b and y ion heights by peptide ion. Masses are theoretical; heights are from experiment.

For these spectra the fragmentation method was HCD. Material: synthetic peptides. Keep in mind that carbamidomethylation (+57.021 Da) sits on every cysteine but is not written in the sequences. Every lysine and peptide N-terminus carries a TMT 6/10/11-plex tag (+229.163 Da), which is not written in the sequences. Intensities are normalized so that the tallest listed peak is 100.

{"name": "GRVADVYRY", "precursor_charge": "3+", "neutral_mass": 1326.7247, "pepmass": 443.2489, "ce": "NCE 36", "productMz": [182.081, 222.150, 271.684, 287.192, 307.203, 338.182, 364.716, 414.250, 495.782, 501.246, 600.314, 715.341, 728.425, 786.378, 827.494, 885.446], "y": [4.0, 18.0, 1.0, 3.0, 3.0, 11.0, 100.0, 18.0, 13.0, 15.0, 25.0, 13.0, 4.0, 8.0, 2.0, 3.0], "assignment": ["y1+", "b2++", "b3++", "b1+", "b4++", "y2+", "b5++", "b6++", "b7++", "y3+", "y4+", "y5+", "b5+", "y6+", "b6+", "y7+"]}

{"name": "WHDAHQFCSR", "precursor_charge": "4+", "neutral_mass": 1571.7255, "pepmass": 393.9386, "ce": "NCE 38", "productMz": [175.119, 262.151, 277.158, 292.815, 334.671, 335.502, 370.190, 416.250, 417.687, 422.182, 438.719, 553.308, 569.250, 668.335, 697.309, 739.372, 834.368], "y": [74.0, 52.0, 30.0, 8.0, 76.0, 3.0, 18.0, 26.0, 11.0, 100.0, 13.0, 13.0, 53.0, 80.0, 22.0, 45.0, 3.0], "assignment": ["y1+", "y2+", "b2++", "b5+++", "b3++", "b6+++", "b4++", "b1+", "y6++", "y3+", "b5++", "b2+", "y4+", "b3+", "y5+", "b4+", "y6+"]}

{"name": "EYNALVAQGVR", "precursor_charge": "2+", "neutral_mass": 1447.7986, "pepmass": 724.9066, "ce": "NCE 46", "productMz": [175.119, 274.187, 359.213, 459.267, 522.276, 530.305, 629.373, 636.319, 707.356, 742.457, 813.494, 820.440, 919.509, 927.537, 990.546, 1090.600], "y": [61.0, 5.0, 58.0, 7.0, 28.0, 12.0, 9.0, 90.0, 100.0, 6.0, 7.0, 45.0, 9.0, 6.0, 3.0, 8.0], "assignment": ["y1+", "y2+", "b1+", "y4+", "b2+", "y5+", "y6+", "b3+", "b4+", "y7+", "y8+", "b5+", "b6+", "y9+", "b7+", "y10+"]}

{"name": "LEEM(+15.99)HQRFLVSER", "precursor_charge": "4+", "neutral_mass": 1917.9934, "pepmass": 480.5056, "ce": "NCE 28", "productMz": [175.119, 343.254, 390.536, 391.194, 439.559, 440.228, 453.761, 472.297, 477.254, 490.262, 507.250, 510.276, 517.791, 586.320, 601.339, 603.346, 658.835, 659.838, 715.377, 748.375], "y": [41.7, 8.3, 16.7, 66.7, 25.0, 50.0, 25.0, 41.7, 41.7, 58.3, 25.0, 16.7, 100.0, 100.0, 66.7, 16.7, 8.3, 8.3, 16.7, 8.3], "assignment": ["y1+", "b1+", "b7+++", "y3+", "b8+++", "y10+++", "y7++", "b2+", "b9+++", "y4+", "b6++", "b10+++", "y8++", "y9++", "b3+", "y5+", "b8++", "y10++", "b9++", "b4+"]}

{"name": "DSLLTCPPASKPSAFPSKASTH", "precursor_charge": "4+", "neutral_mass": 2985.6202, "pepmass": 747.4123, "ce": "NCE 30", "productMz": [156.077, 257.124, 344.156, 345.197, 415.194, 432.229, 478.772, 545.313, 552.306, 657.707, 658.397, 679.867, 690.058, 743.401, 759.445, 777.084, 814.958, 858.152, 858.496, 881.831, 902.012, 910.842, 919.476, 937.530, 942.519, 944.524, 956.536, 986.057, 1016.053, 1016.528, 1034.583, 1114.599, 1358.727], "y": [54.0, 6.0, 4.0, 12.0, 4.0, 5.0, 32.0, 29.0, 8.0, 4.0, 38.0, 7.0, 100.0, 38.0, 34.0, 5.0, 16.0, 5.0, 12.0, 10.0, 13.0, 9.0, 34.0, 13.0, 5.0, 21.0, 20.0, 51.0, 10.0, 10.0, 68.0, 7.0, 7.0], "assignment": ["y1+", "y2+", "y3+", "b1+", "y4+", "b2+", "y7++", "b3+", "y8++", "y15+++", "b4+", "y11++", "y16+++", "y17+++", "b5+", "y18+++", "b11++", "b18+++", "y12++", "b19+++", "y13++", "b20+++", "b6+", "y14++", "b14++", "b21+++", "y7+", "y15++", "b15++", "b7+", "y16++", "y17++", "y11+"]}

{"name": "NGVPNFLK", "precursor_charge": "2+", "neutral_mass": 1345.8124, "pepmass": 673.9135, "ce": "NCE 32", "productMz": [344.213, 376.276, 401.235, 424.266, 489.360, 500.303, 597.356, 636.428, 711.399, 750.471, 847.524, 858.467, 946.592, 971.551, 1003.614], "y": [12.0, 41.0, 32.0, 1.0, 9.0, 83.0, 2.0, 7.0, 5.0, 4.0, 100.0, 7.0, 4.0, 9.0, 8.0], "assignment": ["b1+", "y1+", "b2+", "y5++", "y2+", "b3+", "b4+", "y3+", "b5+", "y4+", "y5+", "b6+", "y6+", "b7+", "y7+"]}

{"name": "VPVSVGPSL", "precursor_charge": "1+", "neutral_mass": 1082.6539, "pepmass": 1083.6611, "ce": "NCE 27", "productMz": [316.187, 329.239, 373.208, 426.291, 472.277, 525.360, 559.309, 612.392, 711.460, 755.430, 768.482, 865.534, 952.567], "y": [10.0, 77.0, 16.0, 4.0, 11.0, 37.0, 11.0, 39.0, 73.0, 100.0, 41.0, 1.0, 7.0], "assignment": ["y3+", "b1+", "y4+", "b2+", "y5+", "b3+", "y6+", "b4+", "b5+", "y8+", "b6+", "b7+", "b8+"]}

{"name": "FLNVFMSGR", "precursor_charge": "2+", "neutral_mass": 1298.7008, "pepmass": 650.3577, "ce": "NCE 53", "productMz": [175.119, 232.140, 299.144, 319.172, 377.239, 450.213, 490.323, 597.281, 604.366, 696.350, 703.434, 810.393, 850.502, 923.477], "y": [50.0, 13.0, 4.0, 11.0, 81.0, 7.0, 52.0, 5.0, 100.0, 3.0, 11.0, 2.0, 1.0, 1.0], "assignment": ["y1+", "y2+", "y5++", "y3+", "b1+", "y4+", "b2+", "y5+", "b3+", "y6+", "b4+", "y7+", "b5+", "y8+"]}

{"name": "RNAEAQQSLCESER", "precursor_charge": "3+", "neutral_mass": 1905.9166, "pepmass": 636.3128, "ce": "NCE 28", "productMz": [175.119, 193.639, 250.661, 286.179, 304.162, 340.637, 350.701, 386.219, 386.271, 391.194, 397.179, 440.695, 450.248, 504.724, 514.278, 520.236, 557.794, 568.754, 604.272, 614.336, 680.267, 694.351, 758.872, 771.431, 793.351, 866.910, 880.383, 899.490], "y": [53.0, 1.0, 8.0, 5.0, 4.0, 8.0, 53.0, 21.0, 2.0, 44.0, 6.0, 3.0, 54.0, 6.0, 100.0, 12.0, 60.0, 3.0, 2.0, 37.0, 19.0, 8.0, 25.0, 3.0, 11.0, 28.0, 18.0, 3.0], "assignment": ["y1+", "b1++", "b2++", "b3++", "y2+", "y5++", "b4++", "b5++", "b1+", "y3+", "y6++", "y7++", "b6++", "y8++", "b7++", "y4+", "b8++", "y9++", "y10++", "b9++", "y5+", "b10++", "b11++", "b5+", "y6+", "b13++", "y7+", "b6+"]}

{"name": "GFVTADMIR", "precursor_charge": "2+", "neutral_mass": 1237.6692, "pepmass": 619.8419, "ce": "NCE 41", "productMz": [175.119, 287.192, 288.203, 419.243, 434.260, 533.328, 605.308, 634.376, 705.413, 706.355, 805.424, 820.440, 951.481, 952.492], "y": [71.0, 24.0, 7.0, 78.0, 33.0, 29.0, 3.0, 18.0, 10.0, 8.0, 5.0, 100.0, 11.0, 7.0], "assignment": ["y1+", "b1+", "y2+", "y3+", "b2+", "b3+", "y5+", "b4+", "b5+", "y6+", "y7+", "b6+", "b7+", "y8+"]}

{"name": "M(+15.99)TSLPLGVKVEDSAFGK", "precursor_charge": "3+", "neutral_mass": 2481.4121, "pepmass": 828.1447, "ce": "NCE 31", "productMz": [376.276, 377.206, 433.297, 478.253, 565.285, 580.366, 651.403, 678.369, 701.431, 719.919, 738.435, 750.965, 769.453, 775.422, 797.964, 815.486, 853.462, 873.000, 888.506, 903.032, 916.516, 945.528, 952.034, 959.574, 982.504, 1003.090, 1025.568, 1044.596, 1053.614, 1081.573, 1438.831], "y": [15.7, 15.7, 23.6, 5.6, 10.1, 21.4, 11.2, 27.0, 23.6, 21.4, 100.0, 18.0, 7.9, 5.6, 20.2, 15.7, 20.2, 68.6, 3.4, 76.4, 6.7, 4.5, 9.0, 12.4, 20.2, 44.9, 5.6, 4.5, 23.6, 19.1, 4.5], "assignment": ["y1+", "b1+", "y2+", "b2+", "b3+", "y3+", "y4+", "b4+", "b9++", "y9++", "y5+", "b10++", "y10++", "b5+", "y11++", "b11++", "y6+", "b12++", "b6+", "y13++", "b13++", "b7+", "b14++", "y14++", "y7+", "y15++", "b15++", "b8+", "y16++", "y8+", "y9+"]}

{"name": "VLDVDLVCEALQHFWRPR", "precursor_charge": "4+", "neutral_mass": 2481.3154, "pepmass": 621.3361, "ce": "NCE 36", "productMz": [175.119, 272.172, 329.239, 442.323, 449.743, 513.773, 557.350, 570.315, 605.833, 656.418, 670.355, 750.370, 771.445, 799.904, 884.529, 913.960, 983.597], "y": [6.0, 7.0, 5.0, 5.0, 3.0, 4.0, 35.0, 10.0, 24.0, 13.0, 25.0, 100.0, 96.0, 25.0, 38.0, 4.0, 8.0], "assignment": ["y1+", "y2+", "b1+", "b2+", "y6++", "y7++", "b3+", "y8++", "y9++", "b4+", "y10++", "y11++", "b5+", "y12++", "b6+", "y14++", "b7+"]}

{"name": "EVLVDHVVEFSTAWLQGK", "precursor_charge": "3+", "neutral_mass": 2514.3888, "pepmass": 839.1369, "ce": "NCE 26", "productMz": [376.276, 430.763, 433.297, 461.763, 511.298, 560.832, 561.356, 625.353, 670.434, 674.440, 698.887, 742.403, 785.461, 792.927, 828.446, 860.519, 921.485, 931.556, 978.027, 1021.588, 1032.604, 1042.057, 1070.568, 1119.636, 1266.704, 1395.747, 1396.767, 1494.815], "y": [24.2, 3.3, 65.9, 46.1, 45.0, 43.9, 100.0, 82.4, 4.4, 64.8, 48.3, 36.3, 15.4, 9.9, 50.5, 78.0, 51.7, 27.5, 40.6, 4.4, 23.1, 25.3, 6.6, 22.0, 14.3, 13.2, 9.9, 13.2], "assignment": ["y1+", "y5++", "y2+", "b6++", "b7++", "b8++", "y3+", "b9++", "b4+", "y4+", "b10++", "b11++", "b5+", "b12++", "b13++", "y5+", "b14++", "y6+", "b15++", "b7+", "y7+", "b16++", "b17++", "y8+", "y9+", "y10+", "b10+", "y11+"]}